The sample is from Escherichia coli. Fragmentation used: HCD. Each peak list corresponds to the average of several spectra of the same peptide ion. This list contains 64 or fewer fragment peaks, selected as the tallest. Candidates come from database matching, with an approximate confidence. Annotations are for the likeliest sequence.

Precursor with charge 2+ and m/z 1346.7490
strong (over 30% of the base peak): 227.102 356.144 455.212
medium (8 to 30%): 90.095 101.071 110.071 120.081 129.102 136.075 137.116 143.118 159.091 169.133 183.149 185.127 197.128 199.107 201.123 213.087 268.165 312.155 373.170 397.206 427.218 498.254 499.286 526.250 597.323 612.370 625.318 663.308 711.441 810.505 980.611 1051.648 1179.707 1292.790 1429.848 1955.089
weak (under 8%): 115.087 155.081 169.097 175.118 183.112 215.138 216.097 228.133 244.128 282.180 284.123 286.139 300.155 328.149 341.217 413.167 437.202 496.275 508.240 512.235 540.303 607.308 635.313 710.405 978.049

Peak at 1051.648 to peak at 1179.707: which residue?
Gap: 128.059 | Match: glutamine (Q) | Residue mass: 128.059

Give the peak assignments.
m/z 185.127: y1+ +R[Label:13C(6)15N(4)]
m/z 341.217: y3+ +VG
m/z 499.286: y5+ +GT
m/z 612.370: y6+ +L
m/z 711.441: y7+ +V
m/z 810.505: y8+ +V
m/z 980.611: y10+ +GI
m/z 1051.648: y11+ +A
m/z 1179.707: y12+ +Q
m/z 1292.790: y13+ +L
m/z 1429.848: y14+ +H
m/z 1955.089: y19+
m/z 978.049: y19++
m/z 268.165: b3+ +GLP
m/z 397.206: b4+ +E
m/z 526.250: b5+ +E
m/z 625.318: b6+ +V
m/z 508.240: b5-H2O+
m/z 607.308: b6-H2O+
m/z 143.118: a2+
m/z 498.254: a5+
m/z 597.323: a6+
m/z 300.155: int DLA
m/z 356.144: int PEE
m/z 455.212: int PEEV
m/z 663.308: int PDLAEH
m/z 101.071: immonium Q
m/z 110.071: immonium H

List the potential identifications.
GLPEEVIPDLAEHLQAGIVVLGTVGR[Label:13C(6)15N(4)]
Est. probability: 99%
Next best: none

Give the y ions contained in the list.
y1, y3, y5, y6, y7, y8, y10, y11, y12, y13, y14 and y19.